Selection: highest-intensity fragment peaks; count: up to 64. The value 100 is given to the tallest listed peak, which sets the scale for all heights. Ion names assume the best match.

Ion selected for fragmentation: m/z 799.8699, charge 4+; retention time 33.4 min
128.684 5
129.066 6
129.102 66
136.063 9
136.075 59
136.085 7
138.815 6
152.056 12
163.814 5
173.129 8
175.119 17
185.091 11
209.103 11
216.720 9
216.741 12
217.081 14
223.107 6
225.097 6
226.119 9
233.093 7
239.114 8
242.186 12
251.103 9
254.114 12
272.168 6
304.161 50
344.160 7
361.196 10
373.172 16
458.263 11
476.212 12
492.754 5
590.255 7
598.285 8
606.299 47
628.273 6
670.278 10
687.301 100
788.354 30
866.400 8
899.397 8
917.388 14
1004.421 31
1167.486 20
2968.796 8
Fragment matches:
y1	175.119
y2	304.161
y4	476.212
y5	590.255
y6	687.301
y6^2+	344.160
y7	788.354
y8	917.388
y9	1004.421
y10	1167.486
b2	242.186
b4	458.263
y6-NH3	670.278
y8-H2O	899.397
PS internal	185.091
SE internal	217.081
YS-CO internal	223.107
YS-H2O internal	233.093
YS internal	251.103
imm Y	136.075
Best candidate: LKSEPSTNGTDRSGTQSPSVYSETPNGDER (prob. 0.90)
Chemical formula: C129H206N40O55 | Bonds covered: 11 of 29 | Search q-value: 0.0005 | Neutral mass: 3195.450 Da | Order not fixed by the main ion series: L1-K2, S3-E4, P5-V20, G27-D28

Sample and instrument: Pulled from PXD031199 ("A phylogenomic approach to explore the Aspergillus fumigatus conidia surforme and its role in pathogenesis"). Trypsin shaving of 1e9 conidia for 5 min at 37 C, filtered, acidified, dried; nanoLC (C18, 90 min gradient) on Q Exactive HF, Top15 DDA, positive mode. Sample details: material: conidial surface peptides (trypsin shaving); medium: potato dextrose agar. Protease used: trypsin. Mass spectrometer used: Q Exactive HF.